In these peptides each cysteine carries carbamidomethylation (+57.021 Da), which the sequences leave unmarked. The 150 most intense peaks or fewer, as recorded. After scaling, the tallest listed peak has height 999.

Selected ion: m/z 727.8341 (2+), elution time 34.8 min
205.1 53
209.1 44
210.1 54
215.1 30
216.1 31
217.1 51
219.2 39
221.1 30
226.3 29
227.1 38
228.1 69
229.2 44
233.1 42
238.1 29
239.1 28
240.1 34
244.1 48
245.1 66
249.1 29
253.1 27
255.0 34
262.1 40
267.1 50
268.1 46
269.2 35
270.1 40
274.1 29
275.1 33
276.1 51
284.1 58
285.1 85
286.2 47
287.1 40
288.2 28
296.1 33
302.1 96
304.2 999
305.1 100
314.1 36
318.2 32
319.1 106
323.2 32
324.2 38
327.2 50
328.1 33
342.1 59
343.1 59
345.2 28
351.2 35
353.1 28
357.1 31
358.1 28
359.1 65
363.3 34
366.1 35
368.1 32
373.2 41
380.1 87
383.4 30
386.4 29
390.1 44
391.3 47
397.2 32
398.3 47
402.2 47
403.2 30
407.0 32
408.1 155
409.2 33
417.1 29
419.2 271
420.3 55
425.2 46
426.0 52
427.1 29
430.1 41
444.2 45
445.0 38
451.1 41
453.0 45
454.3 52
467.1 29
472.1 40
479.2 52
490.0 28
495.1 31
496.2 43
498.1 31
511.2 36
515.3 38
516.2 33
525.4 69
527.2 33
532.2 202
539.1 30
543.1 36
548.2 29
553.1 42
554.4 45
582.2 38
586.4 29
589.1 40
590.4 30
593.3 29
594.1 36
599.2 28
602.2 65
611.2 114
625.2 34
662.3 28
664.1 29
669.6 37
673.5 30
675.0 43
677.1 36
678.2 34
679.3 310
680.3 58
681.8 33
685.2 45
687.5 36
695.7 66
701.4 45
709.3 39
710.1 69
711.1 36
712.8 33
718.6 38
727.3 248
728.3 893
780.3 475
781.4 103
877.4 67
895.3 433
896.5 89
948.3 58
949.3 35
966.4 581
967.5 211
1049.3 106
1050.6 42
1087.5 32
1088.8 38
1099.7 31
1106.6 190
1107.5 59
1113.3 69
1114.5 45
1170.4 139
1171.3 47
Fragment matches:
ion	m/z
y2+	304.2
y3+	419.2
y4+	532.2
y5+	679.3
y6+	780.3
y7+	895.3
y8+	966.4
y10+	1170.4
b3+	285.1
b4+	342.1
y5-NH3+	662.3
b3-H2O+	267.1
b4-H2O+	324.2
b5-NH3+	472.1
b6-NH3+	543.1
a4+	314.1
y3+ iso1	420.3
y5+ iso1	680.3
y6+ iso1	781.4
y7+ iso1	896.5
y8+ iso1	967.5
y10+ iso1	1171.3
Call: GLNGM[+15.9949]ADTFIDER
Est. probability: 99%
Also possible: none
Mods: oxidation on M5
Elemental formula: C60H95N17O23S
Calculated monoisotopic mass: 1453.6507 Da
Explained intensity: 39%
Backbone bonds with an ion: 9 of 12
Protein match: Urease subunit beta (ureB, P71035)
Taxon: Bacillus subtilis
Residues the ladder does not order: G1-N3, E12-R13

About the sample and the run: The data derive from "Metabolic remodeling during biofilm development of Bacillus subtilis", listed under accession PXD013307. Origin (species): Bacillus subtilis subsp. subtilis NCIB 3610 = ATCC 6051 = DSM 10. Conditions of this sample: strain: NCIB 3610; material: pellicle biofilm cells; time: 32 h. The protease used was trypsin. The technique used to fragment the peptides was HCD. Expect fragment mass errors of up to 0.5 m/z.